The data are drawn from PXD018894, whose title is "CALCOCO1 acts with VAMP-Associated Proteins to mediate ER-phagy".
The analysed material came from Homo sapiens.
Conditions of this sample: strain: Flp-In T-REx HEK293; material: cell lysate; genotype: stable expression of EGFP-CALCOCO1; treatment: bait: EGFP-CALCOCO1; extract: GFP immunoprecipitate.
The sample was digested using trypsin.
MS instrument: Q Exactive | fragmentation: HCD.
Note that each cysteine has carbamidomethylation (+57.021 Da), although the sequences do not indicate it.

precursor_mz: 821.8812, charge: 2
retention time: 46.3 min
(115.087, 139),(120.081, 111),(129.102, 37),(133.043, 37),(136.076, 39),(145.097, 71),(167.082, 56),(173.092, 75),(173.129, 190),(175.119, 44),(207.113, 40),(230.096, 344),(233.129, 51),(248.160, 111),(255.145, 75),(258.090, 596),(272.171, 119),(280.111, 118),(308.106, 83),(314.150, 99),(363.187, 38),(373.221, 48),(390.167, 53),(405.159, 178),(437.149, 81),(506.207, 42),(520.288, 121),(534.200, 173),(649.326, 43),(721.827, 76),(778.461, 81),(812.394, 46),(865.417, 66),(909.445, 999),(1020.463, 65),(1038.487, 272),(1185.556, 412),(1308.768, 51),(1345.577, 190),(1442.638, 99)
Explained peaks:
175.119  y1
272.171  y2
373.221  y3
520.288  y4
649.326  y5
812.394  y6
909.445  y7
1038.487  y8
1185.556  y9
1345.577  y10
1442.638  y11
721.827  y11^2+
255.145  y2-NH3
1020.463  y8-H2O
173.129  a2
230.096  int. PC-CO
258.090  int. PC
280.111  int. CF-CO
308.106  int. CF
390.167  int. EPY
405.159  int. PCF
437.149  int. CFE
534.200  int. PCFE
120.081  imm. F
133.043  imm. C(cam)
136.076  imm. Y
Proposed peptides:
1. SLPCFEPYEFTPR | 99%
PTMs: only the fixed ones | Chemical formula: C76H107N17O22S | Mass error: -1.1 ppm | Explained intensity: 83% | Organism: Homo sapiens | Observed mass: 1641.748 Da | Order taken from the database: S1-L2